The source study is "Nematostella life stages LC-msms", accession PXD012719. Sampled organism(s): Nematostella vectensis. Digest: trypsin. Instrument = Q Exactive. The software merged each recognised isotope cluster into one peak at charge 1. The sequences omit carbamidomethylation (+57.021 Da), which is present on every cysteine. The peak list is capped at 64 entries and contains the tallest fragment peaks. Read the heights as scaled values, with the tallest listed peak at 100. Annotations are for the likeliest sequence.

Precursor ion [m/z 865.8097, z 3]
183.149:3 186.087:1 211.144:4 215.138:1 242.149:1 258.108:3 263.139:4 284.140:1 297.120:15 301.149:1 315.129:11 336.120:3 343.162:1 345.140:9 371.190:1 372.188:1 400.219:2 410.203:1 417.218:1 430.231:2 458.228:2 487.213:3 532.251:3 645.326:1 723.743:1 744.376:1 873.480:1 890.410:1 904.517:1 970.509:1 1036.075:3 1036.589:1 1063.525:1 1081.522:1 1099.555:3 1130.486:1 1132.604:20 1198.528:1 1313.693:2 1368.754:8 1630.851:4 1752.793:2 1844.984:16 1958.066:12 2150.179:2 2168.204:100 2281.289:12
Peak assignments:
2168.204,y18
1844.984,y15
297.120,b3-H2O
1958.066,y16
2281.289,y19
315.129,b3
1368.754,y11
1630.851,y13
211.144,int LP
183.149,int LP-CO
1036.075,y17 2+
2150.179,y18-H2O
186.087,int GQ
215.138,int LT
242.149,int QL
410.203,b4-H2O
ID: EGQLPLLTLFDQSQPLEEIIRR
ID confidence: good, 90%
Mods: none; Precursor error: +0.2 ppm; Matched intensity: 71%; Bonds covered: 7 of 21; Source protein: ELMO domain-containing protein (NEMVEDRAFT_v1g171873, A7SLG8); Protein positions: 13-34; Taxon: Nematostella vectensis; Residues whose order the peaks leave open: E1-Q3, T8-L9, F10-D11, Q12-R22